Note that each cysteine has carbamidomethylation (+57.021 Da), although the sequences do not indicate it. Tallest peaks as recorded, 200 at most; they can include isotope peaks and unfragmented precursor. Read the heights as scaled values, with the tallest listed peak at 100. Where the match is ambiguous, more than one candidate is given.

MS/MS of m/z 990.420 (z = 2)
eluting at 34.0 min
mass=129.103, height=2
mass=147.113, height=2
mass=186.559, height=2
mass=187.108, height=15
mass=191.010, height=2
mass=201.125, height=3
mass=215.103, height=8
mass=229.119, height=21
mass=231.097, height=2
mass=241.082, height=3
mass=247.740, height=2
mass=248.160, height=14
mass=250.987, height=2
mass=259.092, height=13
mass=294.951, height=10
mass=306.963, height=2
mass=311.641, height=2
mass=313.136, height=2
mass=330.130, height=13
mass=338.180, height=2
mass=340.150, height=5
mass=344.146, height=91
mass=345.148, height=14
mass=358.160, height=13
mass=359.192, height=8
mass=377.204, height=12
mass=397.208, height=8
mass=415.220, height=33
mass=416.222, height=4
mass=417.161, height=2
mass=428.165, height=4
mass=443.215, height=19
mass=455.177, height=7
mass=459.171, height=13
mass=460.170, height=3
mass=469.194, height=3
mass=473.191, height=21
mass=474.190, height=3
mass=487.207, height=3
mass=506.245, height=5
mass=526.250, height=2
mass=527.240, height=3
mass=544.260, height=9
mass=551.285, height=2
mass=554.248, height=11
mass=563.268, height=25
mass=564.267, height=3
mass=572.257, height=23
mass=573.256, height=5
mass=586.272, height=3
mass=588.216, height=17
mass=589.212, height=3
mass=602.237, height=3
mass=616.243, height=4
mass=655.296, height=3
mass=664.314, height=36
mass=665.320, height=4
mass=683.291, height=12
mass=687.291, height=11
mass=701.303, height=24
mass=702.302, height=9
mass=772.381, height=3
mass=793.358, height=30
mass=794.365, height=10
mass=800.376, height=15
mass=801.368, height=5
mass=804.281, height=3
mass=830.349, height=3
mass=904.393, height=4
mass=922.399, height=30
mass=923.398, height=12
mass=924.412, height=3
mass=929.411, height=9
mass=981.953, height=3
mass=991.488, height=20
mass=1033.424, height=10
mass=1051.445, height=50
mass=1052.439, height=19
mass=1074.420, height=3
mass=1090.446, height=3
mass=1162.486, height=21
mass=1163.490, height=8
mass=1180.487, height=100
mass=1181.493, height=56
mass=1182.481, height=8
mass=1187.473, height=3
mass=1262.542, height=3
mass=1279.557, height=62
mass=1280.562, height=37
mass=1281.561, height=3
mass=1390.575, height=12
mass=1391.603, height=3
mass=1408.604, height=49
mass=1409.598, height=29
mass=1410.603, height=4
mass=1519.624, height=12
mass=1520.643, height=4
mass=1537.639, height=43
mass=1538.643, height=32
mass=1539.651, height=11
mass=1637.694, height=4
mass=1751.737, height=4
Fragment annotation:
147.113  y1 +K
248.160  y2 +T
377.204  y3 +E
506.245  y4 +E
563.268  y5 +G
664.314  y6 +T
793.358  y7 +E
922.399  y8 +E
1051.445  y9 +E
1180.487  y10 +E
1279.557  y11 +V
1408.604  y12 +E
1537.639  y13 +E
1751.737  y15 +DV
229.119  b2 +LD
344.146  b3 +D
443.215  b4 +V
572.257  b5 +E
701.303  b6 +E
800.376  b7 +V
929.411  b8 +E
129.103  y1-H2O
359.192  y3-H2O
904.393  y8-H2O
1033.424  y9-H2O
1162.486  y10-H2O
1519.624  y13-H2O
554.248  b5-H2O
683.291  b6-H2O
201.125  a2
415.220  a4
544.260  a5
187.108  int DV-CO
215.103  int DV
231.097  int ET
241.082  int EE-H2O
259.092  int EE
330.130  int DDV
340.150  int VEE-H2O
358.160  int VEE
417.161  int EETG
459.171  int DDVE
473.191  int DVEE
487.207  int EEVE
345.148  b3 13C
416.222  a4 13C
460.170  int DDVE 13C
474.190  int DVEE 13C
564.267  y5 13C
573.256  b5 13C
665.320  y6 13C
702.302  b6 13C
794.365  y7 13C
923.398  y8 13C
1052.439  y9 13C
1163.490  y10-H2O 13C
1181.493  y10 13C
1280.562  y11 13C
1281.561  y11 13C2
1409.598  y12 13C
1410.603  y12 13C2
1538.643  y13 13C
1539.651  y13 13C2
ID: LDDVEEVEEEETGEETK (fairly confident, 90%)
Elemental formula: C80H126N18O40
Theoretical neutral mass: 1978.8379 Da
Matched intensity: 86%
Bond coverage: 15 of 16
From protein: Nucleosome assembly protein 1-like 1 (NAP1L1, P55209)
Location: 16-32
Residues whose order the peaks leave open: L1-D2

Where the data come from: Species sampled: Homo sapiens. Fragmentation: HCD.